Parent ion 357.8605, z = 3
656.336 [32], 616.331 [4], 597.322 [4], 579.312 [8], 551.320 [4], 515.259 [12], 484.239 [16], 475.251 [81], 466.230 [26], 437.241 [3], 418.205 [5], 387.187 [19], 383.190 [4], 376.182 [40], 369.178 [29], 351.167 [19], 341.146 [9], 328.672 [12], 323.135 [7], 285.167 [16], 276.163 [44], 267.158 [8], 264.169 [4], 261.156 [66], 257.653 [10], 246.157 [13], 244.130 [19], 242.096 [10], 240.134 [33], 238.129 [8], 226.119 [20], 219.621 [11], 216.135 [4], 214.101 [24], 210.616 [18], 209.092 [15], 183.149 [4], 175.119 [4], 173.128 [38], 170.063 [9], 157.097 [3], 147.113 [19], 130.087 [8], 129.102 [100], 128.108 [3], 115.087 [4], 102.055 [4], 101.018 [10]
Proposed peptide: EKEPIVDNK [0.99]
Mods: none
Elemental formula: C46H78N12O17
Monoisotopic mass: 1070.5608 Da
Bond coverage: 6 of 8
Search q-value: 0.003
From protein: Spectrin alpha chain, erythrocytic 1 (Spta1, P08032)
Measured neutral mass: 1070.560 Da
Residues the ladder does not order: E1-E3
Peak identities:
129.102	y1-H2O+
475.251	y4+
261.156	y2+
376.182	y3+
240.134	b2-H2O+
369.178	b3-H2O+
466.230	b4-H2O+
147.113	y1+
244.130	y2-NH3+
387.187	b3+
484.239	b4+
130.087	y1-NH3+
238.129	y4++
579.312	b5-H2O+
102.055	a1+
597.322	b5+

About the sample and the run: The origin of the sample is Mus musculus. Conditions of this sample: material: brain. The enzyme used for digestion was trypsin. Instrument = Q Exactive.